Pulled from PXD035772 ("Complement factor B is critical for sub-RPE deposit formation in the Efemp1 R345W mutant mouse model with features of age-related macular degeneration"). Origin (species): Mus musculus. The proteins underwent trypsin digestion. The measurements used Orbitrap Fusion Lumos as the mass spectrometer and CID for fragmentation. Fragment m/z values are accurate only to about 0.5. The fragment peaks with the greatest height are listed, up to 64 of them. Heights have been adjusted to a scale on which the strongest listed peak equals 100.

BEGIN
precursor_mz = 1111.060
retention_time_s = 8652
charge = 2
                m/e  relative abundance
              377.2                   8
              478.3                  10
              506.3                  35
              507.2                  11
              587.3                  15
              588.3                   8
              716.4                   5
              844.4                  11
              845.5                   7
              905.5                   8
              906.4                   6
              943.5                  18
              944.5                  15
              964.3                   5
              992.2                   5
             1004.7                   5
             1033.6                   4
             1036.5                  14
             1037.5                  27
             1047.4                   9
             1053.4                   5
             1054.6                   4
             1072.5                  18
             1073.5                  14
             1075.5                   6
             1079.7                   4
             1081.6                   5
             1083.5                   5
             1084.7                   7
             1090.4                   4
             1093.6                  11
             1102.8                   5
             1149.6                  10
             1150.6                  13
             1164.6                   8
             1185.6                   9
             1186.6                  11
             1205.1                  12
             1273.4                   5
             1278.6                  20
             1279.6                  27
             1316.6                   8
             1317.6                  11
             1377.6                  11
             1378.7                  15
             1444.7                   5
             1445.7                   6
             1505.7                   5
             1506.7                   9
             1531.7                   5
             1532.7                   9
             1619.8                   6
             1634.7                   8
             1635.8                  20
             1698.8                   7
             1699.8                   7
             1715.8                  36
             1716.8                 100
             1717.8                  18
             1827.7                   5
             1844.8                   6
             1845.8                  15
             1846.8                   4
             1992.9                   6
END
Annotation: 377.2 (b1), 478.3 (a2), 506.3 (b2), 507.2 (b2 M+1), 587.3 (y5), 588.3 (y5 M+1), 716.4 (y6), 844.4 (y7), 845.5 (y7 M+1), 905.5 (b6), 943.5 (y8), 1036.5 (b7), 1072.5 (y9), 1073.5 (y9 M+1), 1149.6 (b8), 1185.6 (y10), 1278.6 (b9), 1316.6 (y11), 1377.6 (b10), 1444.7 (y12), 1505.7 (b11), 1531.7 (y13), 1634.7 (b12), 1698.8 (y15-NH3), 1699.8 (y15-NH3 M+1), 1715.8 (y15), 1844.8 (y16)
Proposed peptide: [TMT6plex]-FEPSSQMIEVQEGQNLR 0.99
Modified residues: a TMT 6/10/11-plex tag on the N-terminus
Molecular formula: C92[13C]4H154N25[15N]O32S
Calculated monoisotopic mass: 2220.1048 Da
Share of listed intensity explained: 43%
Bonds covered: 11 of 16
Protein: BOS complex subunit NOMO1 (Nomo1, Q6GQT9)
Protein's organism: Mus musculus
Measured neutral mass: 2220.105 Da
Residues the ladder does not order: P3-S4, G13-R17